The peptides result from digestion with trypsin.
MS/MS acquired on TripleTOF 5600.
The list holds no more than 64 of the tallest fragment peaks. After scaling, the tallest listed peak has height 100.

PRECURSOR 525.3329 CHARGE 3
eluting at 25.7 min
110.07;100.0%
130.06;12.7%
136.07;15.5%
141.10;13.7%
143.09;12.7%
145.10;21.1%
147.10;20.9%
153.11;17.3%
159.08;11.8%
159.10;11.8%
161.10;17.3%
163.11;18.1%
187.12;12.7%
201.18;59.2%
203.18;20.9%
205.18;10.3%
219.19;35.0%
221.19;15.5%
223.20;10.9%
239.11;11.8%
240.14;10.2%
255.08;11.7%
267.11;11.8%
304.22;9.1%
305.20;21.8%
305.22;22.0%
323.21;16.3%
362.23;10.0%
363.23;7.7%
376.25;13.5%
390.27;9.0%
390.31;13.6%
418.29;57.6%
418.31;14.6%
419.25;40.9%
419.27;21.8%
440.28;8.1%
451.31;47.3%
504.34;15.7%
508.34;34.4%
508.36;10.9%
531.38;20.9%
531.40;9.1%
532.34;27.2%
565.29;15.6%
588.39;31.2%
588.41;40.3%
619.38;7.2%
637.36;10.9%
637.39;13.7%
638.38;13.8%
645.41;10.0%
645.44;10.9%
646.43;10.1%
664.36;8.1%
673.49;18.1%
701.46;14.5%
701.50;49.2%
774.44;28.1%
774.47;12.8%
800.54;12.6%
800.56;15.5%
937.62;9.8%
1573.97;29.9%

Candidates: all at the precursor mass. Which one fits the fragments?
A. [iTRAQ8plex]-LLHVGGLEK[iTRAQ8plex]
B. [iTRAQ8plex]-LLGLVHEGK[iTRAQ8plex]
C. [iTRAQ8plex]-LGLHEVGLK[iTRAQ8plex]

Selected: B, [iTRAQ8plex]-LLGLVHEGK[iTRAQ8plex]. Match counts for b and y ions: 3 for A, 10 for B and 4 for C.

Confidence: confident
What each peak is:
* 390.31 = a1
* 418.29 = b1
* 451.31 = y1
* 508.34 = y2
* 531.38 = b2
* 588.41 = b3
* 619.38 = y3-H2O
* 637.39 = y3
* 673.49 = a4
* 701.50 = b4
* 774.44 = y4
* 800.56 = b5
* 937.62 = b6